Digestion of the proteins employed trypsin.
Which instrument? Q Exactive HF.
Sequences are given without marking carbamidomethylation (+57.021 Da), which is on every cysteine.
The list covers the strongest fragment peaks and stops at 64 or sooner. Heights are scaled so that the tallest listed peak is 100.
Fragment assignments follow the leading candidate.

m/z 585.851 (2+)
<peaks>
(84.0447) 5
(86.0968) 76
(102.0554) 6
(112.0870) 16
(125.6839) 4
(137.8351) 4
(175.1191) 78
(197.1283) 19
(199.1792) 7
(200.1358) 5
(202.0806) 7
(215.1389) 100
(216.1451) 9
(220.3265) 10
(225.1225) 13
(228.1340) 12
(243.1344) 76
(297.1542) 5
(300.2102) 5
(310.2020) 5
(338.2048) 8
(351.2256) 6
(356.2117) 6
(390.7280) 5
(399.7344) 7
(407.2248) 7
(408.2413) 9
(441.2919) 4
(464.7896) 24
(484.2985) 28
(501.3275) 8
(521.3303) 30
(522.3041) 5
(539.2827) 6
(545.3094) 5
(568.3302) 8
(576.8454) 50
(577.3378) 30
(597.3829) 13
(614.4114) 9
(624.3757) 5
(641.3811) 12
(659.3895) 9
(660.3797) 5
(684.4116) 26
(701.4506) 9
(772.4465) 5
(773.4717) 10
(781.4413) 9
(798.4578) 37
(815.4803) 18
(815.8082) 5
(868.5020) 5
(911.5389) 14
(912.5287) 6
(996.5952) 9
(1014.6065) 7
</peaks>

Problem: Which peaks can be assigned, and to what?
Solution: y1 175.12 | y4 501.33 | y5 614.41 | y6 701.45 | y6 2+ 351.23 | y7 815.48 | y8 2+ 464.79 | y9 2+ 521.33 | b2 243.13 | b9 996.60 | y4-NH3 484.30 | y5-NH3 597.38 | y6-NH3 684.41 | y7-NH3 798.46 | y7-NH3 2+ 399.73 | y8-NH3 911.54 | b2-H2O 225.12 | b3-H2O 338.20 | b5-H2O 539.28 | a1 102.06 | a2 215.14 | p-H2O 2+ 576.85 | p-NH3 2+ 577.34 | int. NS 202.08 | int. IN 228.13 | imm E-H2O 84.04 | imm L/I 86.10 | imm R-NH3 112.09

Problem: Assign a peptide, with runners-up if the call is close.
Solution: ELINSLGLRR (99%)

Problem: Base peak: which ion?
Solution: The signal at m/z 215.1389 corresponds to a2, namely the first 2 residues (EL), charge 1+, minus CO.